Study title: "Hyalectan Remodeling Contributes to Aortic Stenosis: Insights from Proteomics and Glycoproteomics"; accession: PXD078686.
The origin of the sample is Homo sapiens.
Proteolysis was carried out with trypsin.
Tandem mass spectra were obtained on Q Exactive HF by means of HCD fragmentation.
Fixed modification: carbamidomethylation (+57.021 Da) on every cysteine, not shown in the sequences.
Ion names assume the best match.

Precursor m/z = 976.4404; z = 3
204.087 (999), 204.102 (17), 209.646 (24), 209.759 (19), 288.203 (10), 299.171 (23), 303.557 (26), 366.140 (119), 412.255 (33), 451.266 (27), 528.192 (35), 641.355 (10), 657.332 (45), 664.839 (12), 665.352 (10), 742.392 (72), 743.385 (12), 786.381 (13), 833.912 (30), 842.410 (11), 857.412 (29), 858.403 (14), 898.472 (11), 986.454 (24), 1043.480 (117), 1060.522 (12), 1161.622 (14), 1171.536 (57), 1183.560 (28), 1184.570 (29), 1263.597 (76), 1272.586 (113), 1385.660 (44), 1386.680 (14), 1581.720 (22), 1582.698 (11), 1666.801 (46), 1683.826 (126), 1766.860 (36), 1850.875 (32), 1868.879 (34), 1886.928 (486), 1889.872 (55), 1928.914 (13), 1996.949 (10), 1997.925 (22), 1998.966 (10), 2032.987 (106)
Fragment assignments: 288.203 is y(2) | 451.266 is y(3) | 742.392 is y(5) | 857.412 is y(6) | 986.454 is y(7) | 1043.480 is y(8) | 1171.536 is y(9) | 1272.586 is y(10) | 1385.660 is y(11) | 299.171 is b(3) | 412.255 is b(4) | 641.355 is b(6) | 204.087 is HexNAc oxonium | 366.140 is HexHexNAc oxonium | 528.192 is Hex2HexNAc oxonium | 1683.826 is Y0 | 1886.928 is Y1
Call: LAN[Glycan:HexNAc3Hex3Fuc1]LTQGEDQYYLR picked at isotope +2
Conf.: very likely
Modifications: an N-glycan of composition HexNAc3Hex3Fuc1 on N3
Elemental formula: C122H193N23O59
Calculated mass: 2924.2809 Da
Explained intensity: 74%
Source protein: Clusterin (CLU, P10909)
Position in protein: 372-385
Protein's organism: Homo sapiens
Precursor neutral mass: 2926.299 Da (M+2 peak)
Stretches of unproven order: L1-N3, Q10-Y11, L13-R14